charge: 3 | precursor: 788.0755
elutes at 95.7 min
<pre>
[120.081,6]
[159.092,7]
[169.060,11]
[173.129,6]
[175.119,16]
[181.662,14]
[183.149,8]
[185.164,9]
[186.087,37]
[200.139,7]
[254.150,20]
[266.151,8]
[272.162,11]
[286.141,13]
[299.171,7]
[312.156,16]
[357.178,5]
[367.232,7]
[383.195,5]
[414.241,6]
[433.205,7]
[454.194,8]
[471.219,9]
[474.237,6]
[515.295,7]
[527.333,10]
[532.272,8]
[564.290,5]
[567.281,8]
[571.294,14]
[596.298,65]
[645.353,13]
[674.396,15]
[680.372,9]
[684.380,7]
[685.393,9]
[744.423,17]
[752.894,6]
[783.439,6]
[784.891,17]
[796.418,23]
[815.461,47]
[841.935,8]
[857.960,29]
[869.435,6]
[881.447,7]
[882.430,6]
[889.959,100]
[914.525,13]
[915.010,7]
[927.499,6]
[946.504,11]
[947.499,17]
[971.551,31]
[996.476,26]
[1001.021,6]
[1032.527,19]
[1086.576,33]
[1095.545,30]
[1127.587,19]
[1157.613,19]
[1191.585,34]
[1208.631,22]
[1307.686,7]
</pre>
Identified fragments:
| m/z | ion |
|---|---|
| 175.119 | y1 |
| 680.372 | y5 |
| 882.430 | y7 |
| 996.476 | y8 |
| 1095.545 | y9 |
| 1208.631 | y10 |
| 1307.686 | y11 |
| 784.891 | y14++ |
| 889.959 | y16++ |
| 946.504 | y17++ |
| 1032.527 | y19++ |
| 186.087 | b2 |
| 299.171 | b3 |
| 471.219 | b5 |
| 433.205 | y7-NH3++ |
| 596.298 | y10-NH3++ |
| 752.894 | y14-CH4SO++ |
| 857.960 | y16-CH4SO++ |
| 881.447 | y16-NH3++ |
| 169.060 | b2-NH3 |
| 454.194 | b5-NH3 |
| 567.281 | b6-NH3 |
| 286.141 | int. IGD |
| 383.195 | int. GDLP |
| 571.294 | int. PLGGM(ox)V |
| 120.081 | imm F |
Sequence: ANIGDLPLGGM(ox)VIVNSDEFTKR - 0.99
Modifications: oxidation on M11
Theoretical neutral mass: 2361.1998 Da
Bond coverage: 12 of 21
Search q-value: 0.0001
From protein: 2-oxoglutarate oxidoreductase subunit KorA (korA, O53182)
Residues: 111-132
Taxon: Mycobacterium tuberculosis
Order not shown by the fragments: A1-N2, G4-D5, P7-L8, G9-M11, S16-D17, E18-K21

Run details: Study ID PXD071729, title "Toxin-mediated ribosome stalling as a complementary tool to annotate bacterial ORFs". Sample: Mycobacterium tuberculosis H37Rv. The digest was prepared with trypsin. Instrument for these spectra: Orbitrap Eclipse.